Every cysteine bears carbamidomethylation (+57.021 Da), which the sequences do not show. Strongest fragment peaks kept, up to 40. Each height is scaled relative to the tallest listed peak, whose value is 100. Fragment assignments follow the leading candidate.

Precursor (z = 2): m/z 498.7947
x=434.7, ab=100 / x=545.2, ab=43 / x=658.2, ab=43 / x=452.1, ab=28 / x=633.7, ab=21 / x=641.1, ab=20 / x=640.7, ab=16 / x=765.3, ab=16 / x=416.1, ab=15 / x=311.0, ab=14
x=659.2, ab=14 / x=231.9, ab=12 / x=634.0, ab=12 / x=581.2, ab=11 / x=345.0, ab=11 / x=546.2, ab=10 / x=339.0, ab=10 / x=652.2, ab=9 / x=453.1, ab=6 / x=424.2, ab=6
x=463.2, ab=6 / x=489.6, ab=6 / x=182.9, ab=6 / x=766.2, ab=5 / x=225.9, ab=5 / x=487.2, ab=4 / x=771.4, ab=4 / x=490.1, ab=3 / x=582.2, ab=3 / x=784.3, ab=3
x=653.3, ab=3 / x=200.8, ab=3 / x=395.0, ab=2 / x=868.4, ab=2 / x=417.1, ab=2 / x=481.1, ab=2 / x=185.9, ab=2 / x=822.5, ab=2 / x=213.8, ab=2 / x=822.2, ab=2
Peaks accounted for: 231.9 y(2) +GR; 345.0 y(3) +L; 416.1 y(4) +A; 545.2 y(5) +E; 658.2 y(6) +L; 771.4 y(7) +I; 868.4 y(8) +P; 434.7 y(8)^2+; 463.2 y(9)^2+ +G; 225.9 b(3) +AGP; 339.0 b(4) +I; 452.1 b(5) +L; 581.2 b(6) +E; 652.2 b(7) +A; 765.3 b(8) +L; 822.5 b(9) +G; 641.1 y(6)-NH3; 311.0 a(4); 424.2 a(5); 489.6 p-H2O^2+; 417.1 y(4) isotope; 453.1 b(5) isotope; 546.2 y(5) isotope; 582.2 b(6) isotope; 653.3 b(7) isotope; 659.2 y(6) isotope; 766.2 b(8) isotope
Hits: {"AGPILEALGR": "99%"}
Mods: none | Intensity explained: 84% | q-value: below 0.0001

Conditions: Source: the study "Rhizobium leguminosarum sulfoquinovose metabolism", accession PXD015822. Biological source: Rhizobium cf. leguminosarum. Sample details: material: whole cell lysate; treatment: sulfoquinovose. Proteolytic enzyme: trypsin. Tandem mass spectra were obtained on LTQ Orbitrap Elite by means of CID fragmentation. Fragment m/z values are accurate only to about 0.5.